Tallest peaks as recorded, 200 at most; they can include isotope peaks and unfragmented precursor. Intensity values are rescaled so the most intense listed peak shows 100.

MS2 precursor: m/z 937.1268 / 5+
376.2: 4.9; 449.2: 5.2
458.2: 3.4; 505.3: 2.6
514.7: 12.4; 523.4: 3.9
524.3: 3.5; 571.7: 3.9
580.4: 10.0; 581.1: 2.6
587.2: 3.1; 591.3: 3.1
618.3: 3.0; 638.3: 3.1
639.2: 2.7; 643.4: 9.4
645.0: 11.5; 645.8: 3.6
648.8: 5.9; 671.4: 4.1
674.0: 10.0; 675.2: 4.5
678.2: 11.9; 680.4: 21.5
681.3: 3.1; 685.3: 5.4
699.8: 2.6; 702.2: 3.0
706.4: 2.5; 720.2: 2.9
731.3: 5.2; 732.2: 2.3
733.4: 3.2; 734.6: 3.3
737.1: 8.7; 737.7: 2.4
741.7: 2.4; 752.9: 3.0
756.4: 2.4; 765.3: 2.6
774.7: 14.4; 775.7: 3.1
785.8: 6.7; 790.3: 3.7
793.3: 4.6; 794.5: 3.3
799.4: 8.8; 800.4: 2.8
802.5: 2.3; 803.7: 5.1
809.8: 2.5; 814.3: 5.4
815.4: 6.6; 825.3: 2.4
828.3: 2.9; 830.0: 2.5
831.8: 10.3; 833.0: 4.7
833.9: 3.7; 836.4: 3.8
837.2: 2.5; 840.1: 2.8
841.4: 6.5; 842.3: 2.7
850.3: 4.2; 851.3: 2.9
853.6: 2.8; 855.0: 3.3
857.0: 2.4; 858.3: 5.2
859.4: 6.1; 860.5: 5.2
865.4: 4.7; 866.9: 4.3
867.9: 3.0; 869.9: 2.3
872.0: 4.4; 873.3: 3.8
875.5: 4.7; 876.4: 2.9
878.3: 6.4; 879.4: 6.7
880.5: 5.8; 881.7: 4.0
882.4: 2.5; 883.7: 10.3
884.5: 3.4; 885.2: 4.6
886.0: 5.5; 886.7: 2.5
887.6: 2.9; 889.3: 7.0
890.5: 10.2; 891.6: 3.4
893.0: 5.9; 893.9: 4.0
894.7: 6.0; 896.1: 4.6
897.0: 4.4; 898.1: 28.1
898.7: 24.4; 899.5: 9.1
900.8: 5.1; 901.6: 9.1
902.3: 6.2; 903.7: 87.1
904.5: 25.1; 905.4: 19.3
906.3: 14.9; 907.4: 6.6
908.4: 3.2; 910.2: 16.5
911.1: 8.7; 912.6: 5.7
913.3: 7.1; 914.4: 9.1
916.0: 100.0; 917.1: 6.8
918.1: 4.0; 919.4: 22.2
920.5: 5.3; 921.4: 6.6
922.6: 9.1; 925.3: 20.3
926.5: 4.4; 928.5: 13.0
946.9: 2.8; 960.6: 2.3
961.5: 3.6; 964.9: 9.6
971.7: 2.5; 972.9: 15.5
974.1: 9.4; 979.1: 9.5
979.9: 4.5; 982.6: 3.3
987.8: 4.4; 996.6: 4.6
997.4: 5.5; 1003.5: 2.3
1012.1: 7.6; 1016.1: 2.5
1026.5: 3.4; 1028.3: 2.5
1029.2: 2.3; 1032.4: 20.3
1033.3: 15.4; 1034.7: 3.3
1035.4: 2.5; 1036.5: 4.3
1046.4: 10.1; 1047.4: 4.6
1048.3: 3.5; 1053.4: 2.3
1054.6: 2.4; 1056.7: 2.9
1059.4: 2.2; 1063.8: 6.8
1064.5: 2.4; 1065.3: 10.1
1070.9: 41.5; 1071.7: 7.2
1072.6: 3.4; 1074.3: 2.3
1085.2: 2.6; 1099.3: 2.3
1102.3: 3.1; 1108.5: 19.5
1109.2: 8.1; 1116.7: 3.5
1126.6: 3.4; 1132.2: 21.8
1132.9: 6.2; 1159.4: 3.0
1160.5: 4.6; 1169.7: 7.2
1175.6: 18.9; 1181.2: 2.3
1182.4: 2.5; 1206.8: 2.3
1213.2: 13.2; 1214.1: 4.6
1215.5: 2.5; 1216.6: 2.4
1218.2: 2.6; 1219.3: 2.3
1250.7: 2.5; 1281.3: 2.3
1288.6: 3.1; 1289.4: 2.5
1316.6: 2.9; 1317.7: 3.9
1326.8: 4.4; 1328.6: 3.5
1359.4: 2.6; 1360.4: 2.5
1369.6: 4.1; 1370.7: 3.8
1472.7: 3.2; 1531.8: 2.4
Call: no reliable match
Observed mass: 4680.598 Da

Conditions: organism=Homo sapiens. Urea lysis, in-solution tryptic digestion, SepPAK cleanup, TMT10plex labelling, trimodal mixed-mode fractionation into 32 fractions; DDA multi-notch MS3 on Orbitrap Fusion Lumos, 1 h gradient per fraction. The sample: material: cultured cells (cell lysate); medium: RPMI with 10% FBS. Protease for the digest: trypsin. Instrument and fragmentation method: Orbitrap Fusion Lumos, CID. Low-resolution MS/MS; allow 0.5 m/z on fragment masses.